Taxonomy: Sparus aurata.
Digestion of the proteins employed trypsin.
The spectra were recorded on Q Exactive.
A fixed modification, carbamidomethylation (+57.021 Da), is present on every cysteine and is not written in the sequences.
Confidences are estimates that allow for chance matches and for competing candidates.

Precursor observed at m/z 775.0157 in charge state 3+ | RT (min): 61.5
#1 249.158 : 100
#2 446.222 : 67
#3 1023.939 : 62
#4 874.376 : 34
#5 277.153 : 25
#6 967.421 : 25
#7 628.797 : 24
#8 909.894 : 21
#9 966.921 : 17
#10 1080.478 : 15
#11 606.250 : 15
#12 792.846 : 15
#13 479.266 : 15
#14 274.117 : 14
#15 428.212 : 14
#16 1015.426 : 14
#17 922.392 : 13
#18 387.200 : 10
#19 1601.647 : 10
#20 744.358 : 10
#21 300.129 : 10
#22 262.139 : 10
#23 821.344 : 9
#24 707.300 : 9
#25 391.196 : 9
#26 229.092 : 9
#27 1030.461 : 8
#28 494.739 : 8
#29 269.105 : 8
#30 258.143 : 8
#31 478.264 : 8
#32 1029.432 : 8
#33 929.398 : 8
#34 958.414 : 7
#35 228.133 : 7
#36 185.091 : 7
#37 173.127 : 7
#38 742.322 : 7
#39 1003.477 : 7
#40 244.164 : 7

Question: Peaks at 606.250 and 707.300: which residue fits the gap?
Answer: The observed gap, 101.050, agrees with the residue mass of threonine (T), 101.048.

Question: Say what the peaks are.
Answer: 262.139 is y2 +DK, 446.222 is y4 +PS, 606.250 is y5 +C, 707.300 is y6 +T, 821.344 is y7 +N, 922.392 is y8 +T, 742.322 is y12^2, 792.846 is y13^2 +T, 874.376 is y14^2 +Y, 909.894 is y15^2 +A, 966.921 is y16^2 +N, 1023.939 is y17^2 +N, 1080.478 is y18^2 +L, 277.153 is b2 +YL, 391.196 is b3 +N, 428.212 is y4-18, 958.414 is y16-17^2, 1015.426 is y17-17^2, 249.158 is a2, 185.091 is int PS, 228.133 is int LN, 229.092 is int NN, 300.129 is int NNA, 967.421 is y16^2 isotope

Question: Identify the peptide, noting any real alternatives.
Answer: YLNNAYTREEFTNTCPSDK (99%)